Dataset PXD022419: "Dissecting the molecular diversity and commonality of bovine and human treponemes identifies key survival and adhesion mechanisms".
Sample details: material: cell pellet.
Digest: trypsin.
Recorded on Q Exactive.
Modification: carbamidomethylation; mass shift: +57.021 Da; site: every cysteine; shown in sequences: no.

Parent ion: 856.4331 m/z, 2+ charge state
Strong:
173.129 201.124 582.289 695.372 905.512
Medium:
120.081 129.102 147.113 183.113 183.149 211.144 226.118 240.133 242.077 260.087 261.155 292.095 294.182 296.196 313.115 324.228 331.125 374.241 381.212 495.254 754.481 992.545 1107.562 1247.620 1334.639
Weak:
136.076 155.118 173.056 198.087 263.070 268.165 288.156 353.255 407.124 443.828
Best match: LSLSGM[+15.9949]DSPILSNSFK 0.99
Elemental formula: C74H122N18O26S
Monoisotopic mass: 1710.8498 Da
Error: +1.1 ppm
Intensity explained: 72%
Backbone bonds with an ion: 10 of 15
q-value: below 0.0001
Stretches of unproven order: L1-S2, L3-M6, P9-I10
Matched peaks:
y1	147.113
y2	294.182
y3	381.212
y4	495.254
y5	582.289
y6	695.372
y8	905.512
y9	992.545
y10	1107.562
b2	201.124
y1-H2O	129.102
y12-CH4SO	1247.620
b2-H2O	183.113
b3-H2O	296.196
a2	173.129
internal PI-CO	183.149
internal PI	211.144
internal M[+15.9949]D	263.070
internal SLS	288.156
internal SGM[+15.9949]	292.095
internal PIL	324.228
internal SGM[+15.9949]D	407.124
immonium F	120.081